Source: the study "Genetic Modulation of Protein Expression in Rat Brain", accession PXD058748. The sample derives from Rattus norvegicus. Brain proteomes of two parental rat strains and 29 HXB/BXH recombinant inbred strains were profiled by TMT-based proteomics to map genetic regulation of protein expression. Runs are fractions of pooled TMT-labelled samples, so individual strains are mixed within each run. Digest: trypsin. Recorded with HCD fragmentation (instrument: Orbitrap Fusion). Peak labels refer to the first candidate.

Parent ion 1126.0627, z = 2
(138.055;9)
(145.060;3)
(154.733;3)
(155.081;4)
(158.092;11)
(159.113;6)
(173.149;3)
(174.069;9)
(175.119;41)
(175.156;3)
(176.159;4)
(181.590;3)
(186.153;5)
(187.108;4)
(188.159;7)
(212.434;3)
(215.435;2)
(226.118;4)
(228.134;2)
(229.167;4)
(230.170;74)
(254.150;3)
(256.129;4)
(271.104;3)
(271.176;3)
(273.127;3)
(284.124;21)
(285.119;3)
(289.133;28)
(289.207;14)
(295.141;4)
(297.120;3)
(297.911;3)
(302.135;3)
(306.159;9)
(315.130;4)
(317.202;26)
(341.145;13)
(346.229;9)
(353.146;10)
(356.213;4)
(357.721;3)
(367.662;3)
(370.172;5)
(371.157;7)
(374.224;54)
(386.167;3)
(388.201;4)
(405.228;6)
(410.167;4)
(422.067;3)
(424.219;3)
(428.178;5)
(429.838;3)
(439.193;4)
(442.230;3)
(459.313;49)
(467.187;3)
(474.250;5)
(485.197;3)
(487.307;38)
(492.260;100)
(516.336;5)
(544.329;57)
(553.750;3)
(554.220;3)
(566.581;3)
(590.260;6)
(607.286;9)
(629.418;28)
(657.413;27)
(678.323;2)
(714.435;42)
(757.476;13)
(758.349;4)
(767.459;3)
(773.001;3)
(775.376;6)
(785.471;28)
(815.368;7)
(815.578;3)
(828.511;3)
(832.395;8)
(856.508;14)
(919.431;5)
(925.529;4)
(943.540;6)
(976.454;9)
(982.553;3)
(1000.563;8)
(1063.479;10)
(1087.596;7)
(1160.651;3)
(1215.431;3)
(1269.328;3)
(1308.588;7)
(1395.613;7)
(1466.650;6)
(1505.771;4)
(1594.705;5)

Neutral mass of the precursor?
Neutral mass = 2 × (m/z − 1.00728) = 2250.111 Da.

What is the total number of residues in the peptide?
A total of 23 residues.

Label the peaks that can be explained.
[(175.119, "y(1)"), (306.159, "y(2)"), (405.228, "y(3)"), (492.260, "y(4)"), (607.286, "y(5)"), (678.323, "y(6)"), (775.376, "y(7)"), (832.395, "y(8)"), (919.431, "y(9)"), (976.454, "y(10)"), (1063.479, "y(11)"), (1308.588, "y(14)"), (1395.613, "y(15)"), (1466.650, "y(16)"), (1594.705, "y(18)"), (317.202, "b(1)"), (374.224, "b(2)"), (487.307, "b(3)"), (544.329, "b(4)"), (657.413, "b(5)"), (714.435, "b(6)"), (785.471, "b(7)"), (856.508, "b(8)"), (943.540, "b(9)"), (1000.563, "b(10)"), (1087.596, "b(11)"), (158.092, "y(1)-NH3"), (289.133, "y(2)-NH3"), (388.201, "y(3)-NH3"), (474.250, "y(4)-H2O"), (590.260, "y(5)-NH3"), (758.349, "y(7)-NH3"), (815.368, "y(8)-NH3"), (356.213, "b(2)-H2O"), (767.459, "b(7)-H2O"), (925.529, "b(9)-H2O"), (982.553, "b(10)-H2O"), (289.207, "a(1)"), (346.229, "a(2)"), (459.313, "a(3)"), (516.336, "a(4)"), (629.418, "a(5)"), (757.476, "a(7)"), (828.511, "a(8)"), (145.060, "SG internal"), (155.081, "GP internal"), (159.113, "SV-CO internal"), (187.108, "SV internal"), (226.118, "GPA internal"), (228.134, "GLG internal"), (284.124, "PAD internal"), (302.135, "DSV internal"), (341.145, "GPAD internal"), (371.157, "PADS internal"), (230.170, "tag ion")]

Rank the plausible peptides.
{"[TMT6plex]-SGLGLGAASGSTSGSGPADSVMR": "99%"}